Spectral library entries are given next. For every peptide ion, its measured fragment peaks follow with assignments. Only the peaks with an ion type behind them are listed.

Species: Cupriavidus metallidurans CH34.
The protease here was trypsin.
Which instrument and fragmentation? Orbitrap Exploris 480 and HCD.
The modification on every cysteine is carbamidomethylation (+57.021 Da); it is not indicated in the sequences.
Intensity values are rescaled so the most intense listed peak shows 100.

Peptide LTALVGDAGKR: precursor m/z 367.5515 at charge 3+
145.097: 22% (internal-TA-CO)
157.134: 41% (internal-AL-CO)
173.092: 33% (internal-TA)
175.119: 24% (y1+)
185.129: 20% (internal-AL)
187.144: 20% (a2+)
197.129: 10% (b2-H2O+)
215.140: 11% (b2+)
268.164: 14% (b3-H2O+)
302.162: 17% (y6++)
351.695: 21% (y7++)
431.272: 48% (y4+)
603.321: 100% (y6+)
702.388: 62% (y7+)
815.480: 19% (y8+)
Probability: 99%

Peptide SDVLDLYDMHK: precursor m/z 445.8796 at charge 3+
147.113: 37% (y1+)
175.071: 91% (a2+)
203.066: 94% (b2+)
266.161: 52% (y2-H2O+)
274.140: 4% (a3+)
284.129: 9% (b3-H2O+)
284.171: 100% (y2+)
302.133: 36% (b3+)
328.187: 38% (internal-DVL)
342.201: 4% (internal-LDL)
347.156: 8% (y5++)
384.133: 27% (internal-DMH)
392.181: 17% (internal-DLY)
397.204: 9% (b4-H2O+)
403.697: 8% (y6++)
415.212: 65% (b4+)
443.215: 4% (internal-DVLD)
461.209: 6% (y7++)
507.210: 16% (internal-DLYD)
512.232: 14% (b5-H2O+)
513.217: 5% (y4-NH3+)
517.757: 6% (y8++)
530.239: 66% (b5+)
547.198: 13% (internal-YDMH)
693.303: 91% (y5+)
788.379: 7% (b7-H2O+)
806.386: 57% (b7+)
903.399: 13% (b8-H2O+)
921.416: 90% (b8+)
1034.505: 23% (y8+)
Probability: 99%

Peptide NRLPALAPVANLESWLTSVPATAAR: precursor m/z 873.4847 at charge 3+
186.088: 4% (internal-AN)
197.128: 19% (internal-PV)
200.141: 4% (internal-NL-CO)
228.135: 6% (internal-NL)
268.165: 10% (internal-APV)
270.144: 6% (internal-PAT)
274.118: 7% (internal-SW)
282.180: 6% (internal-LPA)
293.667: 4% (y6++)
300.169: 4% (y3-NH3+)
317.190: 8% (y3+)
356.235: 4% (a3+)
368.727: 5% (b7++)
382.207: 12% (internal-PVAN)
384.234: 4% (b3+)
417.253: 13% (b8++)
418.240: 48% (y4+)
466.785: 9% (b9++)
495.289: 6% (internal-PVANL)
502.305: 9% (b10++)
552.324: 5% (b5+)
559.330: 5% (b11++)
569.306: 9% (y6-NH3+)
586.330: 100% (y6+)
615.870: 16% (b12++)
624.332: 7% (internal-PVANLE)
637.414: 5% (a6+)
665.408: 21% (b6+)
680.399: 7% (b13++)
685.401: 22% (y7+)
708.449: 13% (a7+)
714.907: 4% (b14-H2O++)
723.900: 7% (b14++)
736.447: 73% (b7+)
772.430: 52% (y8+)
807.940: 5% (b15-H2O++)
808.442: 6% (b15-NH3++)
816.940: 4% (b15++)
864.968: 5% (b16-NH3++)
932.564: 17% (b9+)
986.563: 53% (y10+)
1003.594: 17% (b10+)
1117.641: 17% (b11+)
1172.641: 17% (y11+)
1230.728: 6% (b12+)
1241.660: 5% (y12-H2O+)
1259.675: 30% (y12+)
1359.772: 13% (b13+)
1388.716: 15% (y13+)
1428.779: 16% (b14-H2O+)
1446.803: 13% (b14+)
Probability: 99%